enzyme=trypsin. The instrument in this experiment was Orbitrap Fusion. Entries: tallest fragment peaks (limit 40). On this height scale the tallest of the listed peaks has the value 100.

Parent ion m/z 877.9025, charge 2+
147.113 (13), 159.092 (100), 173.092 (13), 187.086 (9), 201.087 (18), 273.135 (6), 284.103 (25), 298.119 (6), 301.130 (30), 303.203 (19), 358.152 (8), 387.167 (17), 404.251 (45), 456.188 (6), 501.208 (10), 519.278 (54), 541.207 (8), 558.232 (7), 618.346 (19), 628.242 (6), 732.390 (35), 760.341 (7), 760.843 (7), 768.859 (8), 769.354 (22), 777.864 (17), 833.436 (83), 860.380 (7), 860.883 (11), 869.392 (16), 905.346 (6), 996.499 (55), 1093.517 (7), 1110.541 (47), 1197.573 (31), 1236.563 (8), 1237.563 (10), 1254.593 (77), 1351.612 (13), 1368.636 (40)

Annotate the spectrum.
y1 at 147.11; imm(W) at 159.09; a2 at 173.09; b2 at 201.09; WN-CO internal at 273.14; WN internal at 301.13; y3 at 303.20; WNG internal at 358.15; b3 at 387.17; y4 at 404.25; b4 at 501.21; y5 at 519.28; b5-NH3 at 541.21; b5 at 558.23; y6 at 618.35; b6-NH3 at 628.24; y7 at 732.39; y14-H2O(2+) at 768.86; y14-NH3(2+) at 769.35; y14(2+) at 777.86; y8 at 833.44; precursor-NH3(2+) at 869.39; b8-NH3 at 905.35; y9 at 996.50; y10-NH3 at 1093.52; y10 at 1110.54; y11 at 1197.57; y12-NH3 at 1237.56; y12 at 1254.59; y13-NH3 at 1351.61; y13 at 1368.64

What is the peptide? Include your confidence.
1. AEWNGSNYTNVDTGVK - 0.99

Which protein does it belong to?
DUF3798 domain-containing protein (CLOSTASPAR_02143, C0CYR6, [Clostridium] asparagiforme), residues 213 to 228.

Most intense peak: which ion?
At m/z 159.092 the ion is imm(W), which denotes the immonium ion of tryptophan.

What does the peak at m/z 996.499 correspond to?
The signal at m/z 996.499 corresponds to y9, namely the last 9 residues (YTNVDTGVK), charge 1+.

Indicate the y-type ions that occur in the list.
y1, y3, y4, y5, y6, y7, y8, y9, y10, y11, y12, y13 and y14.